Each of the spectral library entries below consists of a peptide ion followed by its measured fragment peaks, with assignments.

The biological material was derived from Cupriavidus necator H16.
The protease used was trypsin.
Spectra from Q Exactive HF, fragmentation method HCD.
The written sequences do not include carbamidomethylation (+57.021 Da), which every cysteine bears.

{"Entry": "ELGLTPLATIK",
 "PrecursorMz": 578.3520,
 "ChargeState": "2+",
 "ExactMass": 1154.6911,
 "mz": [84.045, 84.081, 86.097, 101.071, 102.055, 110.072, 115.087, 120.081, 129.102, 130.086, 136.076, 143.118, 147.113, 171.113, 175.119, 185.165, 187.144, 197.129, 201.123, 211.144, 213.160, 215.139, 225.123, 228.134, 229.118, 242.150, 243.134, 246.181, 254.150, 260.197, 272.160, 282.145, 282.181, 300.155, 321.713, 339.166, 342.202, 345.249, 357.176, 361.244, 365.218, 367.234, 372.237, 383.229, 395.228, 432.281, 456.246, 473.311, 478.303, 496.277, 581.292, 586.394, 598.321, 642.418, 680.364, 700.438, 701.420, 743.466, 813.520, 814.507, 913.572, 925.537, 942.562, 943.552],
 "i": [55, 39, 999, 31, 64, 51, 22, 85, 63, 54, 40, 125, 119, 47, 26, 713, 31, 142, 44, 22, 302, 487, 128, 22, 57, 27, 90, 51, 59, 25, 64, 25, 34, 69, 42, 24, 80, 51, 39, 51, 38, 85, 24, 46, 27, 39, 31, 44, 27, 98, 24, 50, 22, 398, 27, 54, 106, 219, 72, 102, 199, 42, 172, 224],
 "ion": ["immonium E-H2O", "immonium K-NH3", "immonium L/I", "", "a1", "", "", "", "y1-H2O", "y1-NH3", "", "int LG-CO", "y1", "int LG", "", "", "", "", "", "int PL", "", "a2", "b2-H2O", "", "", "", "b2", "", "", "y2", "a3", "b3-H2O", "int PLA", "b3", "y6++", "", "", "", "", "y3", "", "", "y7++", "int TPLA", "b4-H2O", "y4", "", "", "", "b5-H2O", "", "", "", "y6", "", "", "", "y7", "", "", "y9", "", "", ""]}
P(correct): 99%